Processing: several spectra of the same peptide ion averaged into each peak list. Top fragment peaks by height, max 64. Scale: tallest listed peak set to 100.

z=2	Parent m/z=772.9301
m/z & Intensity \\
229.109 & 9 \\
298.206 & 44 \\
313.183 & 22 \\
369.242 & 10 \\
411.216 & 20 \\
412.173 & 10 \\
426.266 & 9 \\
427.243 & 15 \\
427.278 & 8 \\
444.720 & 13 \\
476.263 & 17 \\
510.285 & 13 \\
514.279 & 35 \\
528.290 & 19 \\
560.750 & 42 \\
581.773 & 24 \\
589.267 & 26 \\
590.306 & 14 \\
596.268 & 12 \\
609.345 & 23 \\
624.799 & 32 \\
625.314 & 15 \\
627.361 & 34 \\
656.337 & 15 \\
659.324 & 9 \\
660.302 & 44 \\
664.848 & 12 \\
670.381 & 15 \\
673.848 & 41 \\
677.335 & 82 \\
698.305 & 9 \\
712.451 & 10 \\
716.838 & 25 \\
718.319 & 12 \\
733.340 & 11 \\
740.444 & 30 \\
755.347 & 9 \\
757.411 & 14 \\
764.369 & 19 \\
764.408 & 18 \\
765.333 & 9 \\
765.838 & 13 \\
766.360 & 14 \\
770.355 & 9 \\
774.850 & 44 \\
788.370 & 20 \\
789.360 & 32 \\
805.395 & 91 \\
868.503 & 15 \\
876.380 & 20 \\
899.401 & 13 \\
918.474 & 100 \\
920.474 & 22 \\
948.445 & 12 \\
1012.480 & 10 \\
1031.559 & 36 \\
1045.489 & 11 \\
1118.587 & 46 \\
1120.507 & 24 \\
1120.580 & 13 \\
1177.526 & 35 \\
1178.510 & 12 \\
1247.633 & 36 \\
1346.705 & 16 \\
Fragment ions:
m/z 476.263: y(4)
m/z 590.306: y(5)
m/z 677.335: y(6)
m/z 805.395: y(7)
m/z 918.474: y(8)
m/z 1031.559: y(9)
m/z 1118.587: y(10)
m/z 1247.633: y(11)
m/z 1346.705: y(12)
m/z 673.848: y(12)++
m/z 298.206: b(3)
m/z 427.243: b(4)
m/z 514.279: b(5)
m/z 627.361: b(6)
m/z 740.444: b(7)
m/z 868.503: b(8)
m/z 659.324: y(6)-H2O
m/z 660.302: y(6)-NH3
m/z 788.370: y(7)-NH3
m/z 664.848: y(12)-H2O++
m/z 609.345: b(6)-H2O
m/z 712.451: a(7)
m/z 764.408: parent-NH3++
Assignment: VVVESLLQSNTVEK, probability 0.99
Mods: none
Theoretical neutral mass: 1543.8457 Da
Share of listed intensity explained: 53%

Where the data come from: Species of origin: Zea mays. Fragmentation | CID.